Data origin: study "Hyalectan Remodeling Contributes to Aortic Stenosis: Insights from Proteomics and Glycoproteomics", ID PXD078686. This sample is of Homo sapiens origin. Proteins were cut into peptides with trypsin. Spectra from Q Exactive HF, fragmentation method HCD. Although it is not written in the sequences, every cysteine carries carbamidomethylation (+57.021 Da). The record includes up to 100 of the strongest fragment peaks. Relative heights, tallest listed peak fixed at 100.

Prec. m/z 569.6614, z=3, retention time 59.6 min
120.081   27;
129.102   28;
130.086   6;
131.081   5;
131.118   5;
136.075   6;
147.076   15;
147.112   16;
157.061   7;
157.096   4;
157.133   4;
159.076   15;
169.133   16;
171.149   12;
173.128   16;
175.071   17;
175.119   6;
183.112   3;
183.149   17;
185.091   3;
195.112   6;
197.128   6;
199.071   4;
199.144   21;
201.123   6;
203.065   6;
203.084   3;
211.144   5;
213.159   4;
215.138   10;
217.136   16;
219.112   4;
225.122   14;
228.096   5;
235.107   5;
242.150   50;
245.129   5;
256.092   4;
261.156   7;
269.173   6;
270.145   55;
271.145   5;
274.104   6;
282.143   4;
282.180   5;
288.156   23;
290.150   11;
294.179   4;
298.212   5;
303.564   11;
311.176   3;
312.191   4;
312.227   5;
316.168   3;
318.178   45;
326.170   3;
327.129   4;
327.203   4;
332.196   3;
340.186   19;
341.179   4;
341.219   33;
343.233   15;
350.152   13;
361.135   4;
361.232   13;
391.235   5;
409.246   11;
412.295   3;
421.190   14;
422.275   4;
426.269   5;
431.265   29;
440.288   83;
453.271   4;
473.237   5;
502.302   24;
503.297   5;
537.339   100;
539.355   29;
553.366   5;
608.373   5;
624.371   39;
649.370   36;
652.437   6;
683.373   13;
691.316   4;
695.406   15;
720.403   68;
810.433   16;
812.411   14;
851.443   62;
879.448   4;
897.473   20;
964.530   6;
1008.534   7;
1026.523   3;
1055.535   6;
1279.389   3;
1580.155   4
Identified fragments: 129.102 -> y1-H2O, 130.086 -> y1-NH3, 147.112 -> y1, 225.122 -> b2-NH3, 242.150 -> b2, 256.092 -> int. ASD-H2O, 269.173 -> y5(2+), 274.104 -> int. ASD, 282.143 -> int. SPP, 294.179 -> int. PPV, 298.212 -> int. VVV, 312.227 -> int. VVL, 327.203 -> int. QVV, 341.219 -> b3, 343.233 -> y3, 361.135 -> int. SASD, 391.235 -> int. PPPV, 412.295 -> a4, 422.275 -> b4-H2O, 426.269 -> int. QVVV, 440.288 -> b4, 537.339 -> y5, 539.355 -> b5, 624.371 -> y6, 652.437 -> b6, 695.406 -> y7, 810.433 -> y8, 879.448 -> y9-H2O, 897.473 -> y9, 1055.535 -> y11
Best candidate: IQVVVLSASDASPPPVK (firm, 99%)
PTMs: none
Bonds covered: 12 of 16
From protein: Basement membrane-specific heparan sulfate proteoglycan core protein (HSPG2, P98160)
Protein positions: 2038-2054
Taxon: Homo sapiens
Measured neutral mass: 1705.962 Da
Stretches of unproven order: I1-Q2, S7-A8, P15-V16